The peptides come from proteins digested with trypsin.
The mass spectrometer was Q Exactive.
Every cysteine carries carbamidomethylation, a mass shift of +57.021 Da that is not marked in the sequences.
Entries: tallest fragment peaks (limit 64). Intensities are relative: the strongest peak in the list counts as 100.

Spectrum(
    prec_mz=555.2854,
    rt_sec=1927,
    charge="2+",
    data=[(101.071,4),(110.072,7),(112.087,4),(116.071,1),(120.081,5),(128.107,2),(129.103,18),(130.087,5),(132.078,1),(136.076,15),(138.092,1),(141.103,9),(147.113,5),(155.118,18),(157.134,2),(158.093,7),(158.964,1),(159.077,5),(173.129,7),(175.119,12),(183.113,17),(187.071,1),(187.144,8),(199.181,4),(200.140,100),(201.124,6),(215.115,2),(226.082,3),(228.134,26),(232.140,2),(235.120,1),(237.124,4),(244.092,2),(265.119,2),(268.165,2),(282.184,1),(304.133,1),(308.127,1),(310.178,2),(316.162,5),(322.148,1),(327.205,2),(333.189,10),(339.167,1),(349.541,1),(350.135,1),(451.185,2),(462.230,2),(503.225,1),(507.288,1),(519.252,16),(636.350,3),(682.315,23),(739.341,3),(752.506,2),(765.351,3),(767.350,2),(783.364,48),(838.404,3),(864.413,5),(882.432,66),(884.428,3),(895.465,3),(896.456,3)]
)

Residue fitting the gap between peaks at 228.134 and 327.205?
Gap of 99.071 observed, consistent with residue mass 99.068 for valine (V).

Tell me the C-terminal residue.
It is arginine (R).

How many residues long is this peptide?
Length: 10 residues.

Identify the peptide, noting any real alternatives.
NIVTYGETGR, near certain, 99%

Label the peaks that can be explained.
a2 = 200.14, y8 = 882.43, y7 = 783.36, b2 = 228.13, y6 = 682.32, internal-VT-H2O = 183.11, y5 = 519.25, immonium Y = 136.08, y1 = 175.12, y3 = 333.19, y1-NH3 = 158.09, internal-VT-CO = 173.13, internal-VT = 201.12, y8-H2O = 864.41, y3-NH3 = 316.16, internal-TG = 159.08, internal-TY-CO = 237.12, immonium R-NH3 = 112.09, y7-H2O = 765.35, y2-NH3 = 215.12, b3 = 327.21, b3-NH3 = 310.18, internal-TYGE = 451.19, y2 = 232.14, internal-TY = 265.12, y4 = 462.23, internal-YGE = 350.14, internal-GE = 187.07

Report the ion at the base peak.
Identity of m/z 200.140: a2 - the first 2 residues (NI), charge 1+, minus CO.